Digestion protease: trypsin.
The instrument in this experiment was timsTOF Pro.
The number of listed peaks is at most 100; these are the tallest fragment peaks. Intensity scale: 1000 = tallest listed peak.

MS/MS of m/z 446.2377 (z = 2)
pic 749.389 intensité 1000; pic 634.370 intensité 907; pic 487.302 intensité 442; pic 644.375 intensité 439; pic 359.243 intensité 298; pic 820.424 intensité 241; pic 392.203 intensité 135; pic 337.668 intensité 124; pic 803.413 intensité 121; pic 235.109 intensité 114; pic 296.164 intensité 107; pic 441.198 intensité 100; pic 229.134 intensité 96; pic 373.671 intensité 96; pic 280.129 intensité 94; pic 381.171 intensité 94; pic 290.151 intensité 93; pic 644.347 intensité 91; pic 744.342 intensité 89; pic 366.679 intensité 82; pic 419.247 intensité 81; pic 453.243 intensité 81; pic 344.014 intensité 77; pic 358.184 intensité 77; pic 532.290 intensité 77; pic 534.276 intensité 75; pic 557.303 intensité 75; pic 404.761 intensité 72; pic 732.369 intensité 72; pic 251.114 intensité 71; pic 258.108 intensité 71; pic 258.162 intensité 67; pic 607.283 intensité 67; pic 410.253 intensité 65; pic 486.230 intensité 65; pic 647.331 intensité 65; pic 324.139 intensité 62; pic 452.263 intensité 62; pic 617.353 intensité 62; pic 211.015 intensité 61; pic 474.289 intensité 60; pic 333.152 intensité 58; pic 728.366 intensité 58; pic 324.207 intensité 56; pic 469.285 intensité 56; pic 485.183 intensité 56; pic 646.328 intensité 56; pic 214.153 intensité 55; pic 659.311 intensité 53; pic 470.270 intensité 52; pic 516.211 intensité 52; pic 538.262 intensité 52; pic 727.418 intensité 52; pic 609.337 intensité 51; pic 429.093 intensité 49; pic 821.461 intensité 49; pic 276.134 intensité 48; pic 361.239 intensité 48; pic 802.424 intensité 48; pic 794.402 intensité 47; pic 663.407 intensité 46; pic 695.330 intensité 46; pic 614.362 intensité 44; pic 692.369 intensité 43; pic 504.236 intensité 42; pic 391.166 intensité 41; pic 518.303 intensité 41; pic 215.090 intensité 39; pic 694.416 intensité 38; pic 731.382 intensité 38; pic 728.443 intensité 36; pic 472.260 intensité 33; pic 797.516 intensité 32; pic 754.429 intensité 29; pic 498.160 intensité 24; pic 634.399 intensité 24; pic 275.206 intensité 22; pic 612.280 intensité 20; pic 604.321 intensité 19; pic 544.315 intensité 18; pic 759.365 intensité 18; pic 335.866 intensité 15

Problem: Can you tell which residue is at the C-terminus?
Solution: The residue is arginine (R).

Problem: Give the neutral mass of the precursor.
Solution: 890.461 Da, obtained as 2 × (m/z − 1.00728).

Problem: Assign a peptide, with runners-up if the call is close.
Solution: AADFQLAR
How sure: firm

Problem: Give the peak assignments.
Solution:
258.108,b3
276.134,FQ internal
359.243,y3
391.166,DFQ internal
470.270,y4-17
487.302,y4
516.211,b5-17
617.353,y5-17
634.370,y5
646.328,b6
731.382,y6-18
732.369,y6-17
749.389,y6
802.424,y7-18
803.413,y7-17
820.424,y7

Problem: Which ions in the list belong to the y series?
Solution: y3, y4, y5, y6 and y7.

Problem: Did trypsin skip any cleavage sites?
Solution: No site was missed.